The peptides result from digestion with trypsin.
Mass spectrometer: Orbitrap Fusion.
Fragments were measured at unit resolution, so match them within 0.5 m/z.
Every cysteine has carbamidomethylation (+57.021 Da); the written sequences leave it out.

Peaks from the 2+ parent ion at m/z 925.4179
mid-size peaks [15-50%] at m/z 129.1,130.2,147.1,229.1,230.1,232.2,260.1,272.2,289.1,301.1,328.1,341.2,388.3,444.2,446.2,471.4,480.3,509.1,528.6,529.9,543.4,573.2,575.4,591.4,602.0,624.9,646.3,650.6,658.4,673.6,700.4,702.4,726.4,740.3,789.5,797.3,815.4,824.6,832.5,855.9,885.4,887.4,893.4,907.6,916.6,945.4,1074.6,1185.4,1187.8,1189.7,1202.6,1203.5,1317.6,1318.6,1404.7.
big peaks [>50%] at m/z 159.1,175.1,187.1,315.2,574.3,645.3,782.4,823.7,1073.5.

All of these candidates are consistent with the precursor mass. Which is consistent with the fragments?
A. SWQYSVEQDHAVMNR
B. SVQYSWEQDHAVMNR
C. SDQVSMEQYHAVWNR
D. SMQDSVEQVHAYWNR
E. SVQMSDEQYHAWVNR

Choose E, SVQMSDEQYHAWVNR. Looking at matched b and y ions, we get 2 for A, 5 for B, 10 for C, 6 for D and 17 for E.

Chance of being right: 99%
Fragment annotation:
175.1: y1
187.1: b2
272.2: y2-NH3
289.1: y2
315.2: b3
388.3: y3
446.2: b4
574.3: y4
575.4: y4 M+1
602.0: y9^2
645.3: y5
646.3: y5 M+1
782.4: y6
832.5: y13^2
887.4: b8-H2O
916.6: p-H2O^2
945.4: y7
1073.5: y8
1074.6: y8 M+1
1202.6: y9
1203.5: y9 M+1
1317.6: y10
1318.6: y10 M+1
1404.7: y11